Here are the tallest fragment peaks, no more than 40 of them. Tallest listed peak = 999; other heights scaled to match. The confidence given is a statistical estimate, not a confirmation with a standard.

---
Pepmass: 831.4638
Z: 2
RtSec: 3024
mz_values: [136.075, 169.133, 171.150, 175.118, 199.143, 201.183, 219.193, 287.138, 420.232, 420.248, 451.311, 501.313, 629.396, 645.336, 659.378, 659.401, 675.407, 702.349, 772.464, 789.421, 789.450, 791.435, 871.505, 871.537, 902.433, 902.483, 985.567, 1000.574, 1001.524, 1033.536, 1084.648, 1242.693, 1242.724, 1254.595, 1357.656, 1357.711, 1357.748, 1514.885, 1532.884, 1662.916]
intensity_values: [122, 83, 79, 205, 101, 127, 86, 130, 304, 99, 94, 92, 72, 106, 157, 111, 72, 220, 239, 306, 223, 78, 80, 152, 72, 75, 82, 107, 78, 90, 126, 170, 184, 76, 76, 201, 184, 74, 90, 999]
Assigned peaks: 287.138 is y2-NH3; 420.232 is b1; 629.396 is y5; 871.537 is y7; 1000.574 is y8; 1033.536 is b6; 1242.693 is y10; 1514.885 is b10
Putative peptide: [iTRAQ8plex]-DLEELEVILRE - almost certain
Molecular formula: C66[13C]7H124N17[15N]O25; Calculated mass: 1660.9190 Da; Precursor mass error: -3.6 ppm; Backbone bonds with an ion: 5 of 10; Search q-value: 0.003; Source protein: Regulator of microtubule dynamics protein 3 (RMDN3, A0ABI7XJ25); Location: 483-493; Species: Felis catus; Neutral mass: 1660.913 Da; Order not fixed by the main ion series: L2-E3, L5-E6, V7-R10

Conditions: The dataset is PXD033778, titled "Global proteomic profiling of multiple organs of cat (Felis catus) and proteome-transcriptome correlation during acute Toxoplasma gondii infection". Sample: Felis catus. Sample details: time: 7 days post-infection. The sample was digested using trypsin. Acquisition instrument: TripleTOF 5600.